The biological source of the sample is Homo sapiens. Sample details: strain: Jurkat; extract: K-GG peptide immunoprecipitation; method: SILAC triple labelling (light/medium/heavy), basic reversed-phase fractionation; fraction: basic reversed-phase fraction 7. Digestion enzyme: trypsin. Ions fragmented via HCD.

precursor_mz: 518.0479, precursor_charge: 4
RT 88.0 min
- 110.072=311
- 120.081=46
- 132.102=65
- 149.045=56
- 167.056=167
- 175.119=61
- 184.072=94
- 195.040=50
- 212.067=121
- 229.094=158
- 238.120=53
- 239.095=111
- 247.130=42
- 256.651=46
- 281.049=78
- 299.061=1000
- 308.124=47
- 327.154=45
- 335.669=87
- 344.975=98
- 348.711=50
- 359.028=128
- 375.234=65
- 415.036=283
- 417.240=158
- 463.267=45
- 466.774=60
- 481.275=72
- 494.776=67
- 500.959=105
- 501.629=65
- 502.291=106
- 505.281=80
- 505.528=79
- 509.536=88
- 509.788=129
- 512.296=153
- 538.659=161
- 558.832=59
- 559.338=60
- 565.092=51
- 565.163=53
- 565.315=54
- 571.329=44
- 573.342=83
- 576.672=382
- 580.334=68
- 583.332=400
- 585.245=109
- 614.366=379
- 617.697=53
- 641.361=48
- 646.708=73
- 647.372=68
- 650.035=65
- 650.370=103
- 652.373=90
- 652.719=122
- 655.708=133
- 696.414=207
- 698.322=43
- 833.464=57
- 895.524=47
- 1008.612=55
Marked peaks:
y1 175.119
y3 375.234
y4 512.296
y4++ 256.651
y5 583.332
y6 696.414
y6++ 348.711
y7 833.464
y7++ 417.240
y8++ 466.774
y9++ 502.291
y10++ 558.832
y12+++ 463.267
y13+++ 500.959
y14+++ 538.659
y15+++ 576.672
y16+++ 614.366
y17+++ 652.373
b2 229.094
y5-H2O 565.315
b2-NH3 212.067
imm H 110.072
y10++ iso1 559.338
What it could be:
1) NNLNLLRDLAVHIAHSLR - 99%
Modified residues: none; Calculated monoisotopic mass: 2068.1654 Da; Error: -1.4 ppm; Intensity explained: 44%; Species: Homo sapiens; Observed mass: 2068.162 Da; Residues the ladder does not order: R7-D8, S16-L17